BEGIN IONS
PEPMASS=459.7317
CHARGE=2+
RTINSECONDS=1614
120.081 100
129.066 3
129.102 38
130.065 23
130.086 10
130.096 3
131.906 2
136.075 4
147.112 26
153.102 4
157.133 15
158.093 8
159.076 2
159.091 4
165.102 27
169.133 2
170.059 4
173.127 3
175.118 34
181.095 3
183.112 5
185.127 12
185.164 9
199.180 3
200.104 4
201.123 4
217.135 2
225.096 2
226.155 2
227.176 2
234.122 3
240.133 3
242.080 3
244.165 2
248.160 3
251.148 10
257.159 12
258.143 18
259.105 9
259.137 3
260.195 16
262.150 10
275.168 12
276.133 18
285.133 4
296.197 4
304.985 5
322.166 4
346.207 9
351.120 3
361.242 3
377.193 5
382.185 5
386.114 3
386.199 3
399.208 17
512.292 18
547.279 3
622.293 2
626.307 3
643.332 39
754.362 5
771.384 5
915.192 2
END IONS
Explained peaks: 175.118 is y1; 262.150 is y2; 399.208 is y3; 512.292 is y4; 643.332 is y5; 322.166 is y5++; 771.384 is y6; 386.199 is y6++; 276.133 is b2; 158.093 is y1-NH3; 382.185 is y3-NH3; 626.307 is y5-NH3; 754.362 is y6-NH3; 377.193 is y6-H2O++; 259.105 is b2-NH3; 225.096 is internal HS; 251.148 is internal LH; 120.081 is imm(F)
Peptide call: FQMLHSR
Match confidence: very high, 99%
Mods: none; Monoisotopic mass: 917.4542 Da; Error: -5.8 ppm; Matched intensity: 47%; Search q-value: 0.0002; From protein: Centrosomal protein of 135 kDa (Cep135, Q6P5D4); Position in protein: 883-889; Measured neutral mass: 917.449 Da

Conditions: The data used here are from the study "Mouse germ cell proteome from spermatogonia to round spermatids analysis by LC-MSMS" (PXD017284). The sample originates from Mus musculus. The sample: material: male germ cells; fraction: fraction 5. Proteolytic enzyme: trypsin. Instrument: Q Exactive HF, HCD.